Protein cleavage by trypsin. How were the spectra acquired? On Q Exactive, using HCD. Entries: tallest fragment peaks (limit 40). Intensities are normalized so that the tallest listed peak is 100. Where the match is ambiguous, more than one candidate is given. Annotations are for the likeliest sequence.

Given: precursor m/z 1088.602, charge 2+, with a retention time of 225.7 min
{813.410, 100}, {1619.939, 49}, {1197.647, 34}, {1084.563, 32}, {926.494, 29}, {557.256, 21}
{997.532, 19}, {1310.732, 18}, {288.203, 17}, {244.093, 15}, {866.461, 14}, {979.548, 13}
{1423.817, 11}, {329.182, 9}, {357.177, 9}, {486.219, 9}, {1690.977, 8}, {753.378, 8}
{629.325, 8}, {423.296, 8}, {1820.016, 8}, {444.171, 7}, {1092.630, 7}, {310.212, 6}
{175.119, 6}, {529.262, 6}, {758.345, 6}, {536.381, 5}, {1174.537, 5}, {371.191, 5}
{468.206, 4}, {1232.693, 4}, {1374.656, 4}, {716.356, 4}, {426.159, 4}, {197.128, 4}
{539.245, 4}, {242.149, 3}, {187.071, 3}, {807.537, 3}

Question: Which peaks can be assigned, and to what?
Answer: 175.119 y1 +R, 288.203 y2 +L, 629.325 y5 +PED, 716.356 y6 +S, 813.410 y7 +P, 926.494 y8 +L, 997.532 y9 +A, 1084.563 y10 +S, 1197.647 y11 +L, 1310.732 y12 +I, 1423.817 y13 +L, 1619.939 y15 +PV, 1690.977 y16 +A, 1820.016 y17 +E, 187.071 b2 +DA, 244.093 b3 +G, 357.177 b4 +I, 486.219 b5 +E, 557.256 b6 +A, 753.378 b8 +PV, 866.461 b9 +L, 979.548 b10 +I, 1092.630 b11 +L, 468.206 b5-H2O, 539.245 b6-H2O, 1232.693 b13-H2O, 329.182 a4, 529.262 a6, 197.128 internal PV, 242.149 internal AGI, 310.212 internal PVL, 371.191 internal AGIE, 423.296 internal PVLI, 536.381 internal PVLIL

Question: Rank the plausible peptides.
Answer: DAGIEAPVLILSALPSPEDLR
ID confidence: firm
Next best: none

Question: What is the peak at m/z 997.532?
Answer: For m/z 997.532, the assignment is y9: the last 9 residues (ALPSPEDLR), charge 1+.

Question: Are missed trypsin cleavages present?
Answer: No site was missed.